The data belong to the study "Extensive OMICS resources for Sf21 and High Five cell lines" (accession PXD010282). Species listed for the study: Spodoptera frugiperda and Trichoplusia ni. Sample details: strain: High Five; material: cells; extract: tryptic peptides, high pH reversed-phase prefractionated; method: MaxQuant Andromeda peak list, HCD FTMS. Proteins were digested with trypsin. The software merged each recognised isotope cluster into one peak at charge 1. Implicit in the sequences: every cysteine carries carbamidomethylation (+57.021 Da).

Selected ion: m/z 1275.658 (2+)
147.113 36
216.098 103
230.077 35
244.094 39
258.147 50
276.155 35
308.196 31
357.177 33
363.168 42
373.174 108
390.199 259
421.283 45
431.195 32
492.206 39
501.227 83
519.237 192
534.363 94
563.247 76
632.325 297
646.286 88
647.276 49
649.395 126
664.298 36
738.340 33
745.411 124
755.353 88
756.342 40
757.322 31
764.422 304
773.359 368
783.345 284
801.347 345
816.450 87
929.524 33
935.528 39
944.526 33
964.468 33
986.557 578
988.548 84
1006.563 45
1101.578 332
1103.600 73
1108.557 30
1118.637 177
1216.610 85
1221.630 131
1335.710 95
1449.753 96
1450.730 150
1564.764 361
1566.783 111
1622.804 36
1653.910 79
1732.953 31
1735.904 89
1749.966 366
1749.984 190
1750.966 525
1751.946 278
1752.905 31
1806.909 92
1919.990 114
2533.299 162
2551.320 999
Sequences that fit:
1. TNFEATHPPILIDN(+0.98)GLAILENEK | 0.99
Chemical formula: C114H180N28O38
Calculated monoisotopic mass: 2549.3013 Da
Intensity explained: 62%
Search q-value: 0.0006
Precursor neutral mass: 2549.301 Da
Order not fixed by the main ion series: T1-N2, P8-I10
Peak assignments: y1 at 147.113 | b2 at 216.098 | int. EN at 244.094 | y2-H2O at 258.147 | y2 at 276.155 | int. PPI at 308.196 | int. LEN at 357.177 | b3 at 363.168 | y3-NH3 at 373.174 | y3 at 390.199 | int. PPIL at 421.283 | b4 at 492.206 | y4-H2O at 501.227 | y4 at 519.237 | int. PPILI at 534.363 | b5 at 563.247 | y5 at 632.325 | b6-H2O at 646.286 | b6-NH3 at 647.276 | int. PPILID at 649.395 | b6 at 664.298 | y6 at 745.411 | a7 at 773.359 | b7-H2O at 783.345 | b7 at 801.347 | y7 at 816.450 | y8 at 929.524 | y9 at 986.557 | y10 at 1101.578 | b10 at 1108.557 | y11 at 1216.610 | b11 at 1221.630 | b13 at 1449.753 | b14 at 1564.764 | y16-NH3 at 1732.953 | y16 at 1749.966 | y16 M+1 at 1750.966